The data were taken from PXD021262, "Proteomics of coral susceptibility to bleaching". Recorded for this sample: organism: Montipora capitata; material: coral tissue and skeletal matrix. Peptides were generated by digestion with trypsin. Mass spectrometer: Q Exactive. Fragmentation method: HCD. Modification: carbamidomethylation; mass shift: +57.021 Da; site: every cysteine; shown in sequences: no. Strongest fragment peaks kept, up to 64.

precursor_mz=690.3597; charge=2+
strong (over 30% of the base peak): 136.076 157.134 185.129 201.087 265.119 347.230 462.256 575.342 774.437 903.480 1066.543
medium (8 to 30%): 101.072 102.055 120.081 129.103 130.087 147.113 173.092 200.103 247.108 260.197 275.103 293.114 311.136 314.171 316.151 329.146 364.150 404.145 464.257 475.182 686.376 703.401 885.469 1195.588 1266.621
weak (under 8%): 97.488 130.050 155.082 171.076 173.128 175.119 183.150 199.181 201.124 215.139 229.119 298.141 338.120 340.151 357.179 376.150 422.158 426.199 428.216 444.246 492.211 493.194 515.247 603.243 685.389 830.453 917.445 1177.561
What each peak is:
y1 +K: 147.113
y2 +L: 260.197
y3 +S: 347.230
y4 +D: 462.256
y5 +I: 575.342
y6 +Q: 703.401
y7 +A: 774.437
y8 +E: 903.480
y9 +Y: 1066.543
y10 +E: 1195.588
y11 +A: 1266.621
b2 +IA: 185.129
b3 +E: 314.171
y1-H2O: 129.103
y1-NH3: 130.087
y4-H2O: 444.246
y6-H2O: 685.389
y6-NH3: 686.376
y8-H2O: 885.469
a2: 157.134
int AE-CO: 173.092
int SL-CO: 173.128
int AQ: 200.103
int AE: 201.087
int SL: 201.124
int ID: 229.119
int EY-CO: 265.119
int EY-H2O: 275.103
int EY: 293.114
int IDS-H2O: 298.141
int EAQ-H2O: 311.136
int IDS: 316.151
int EAQ: 329.146
int QID: 357.179
int AEY: 364.150
int EYE-H2O: 404.145
int EYE: 422.158
int AQID: 428.216
int YEAQ: 492.211
int AEYE: 493.194
immonium Q: 101.072
immonium E: 102.055
immonium Y: 136.076
Peptide candidates:
#1 IAEYEAQIDSLK (99%)
Mods: none | Elemental formula: C61H98N14O22 | Theoretical neutral mass: 1378.6980 Da | Explained intensity: 86% | Bond coverage: 11 of 11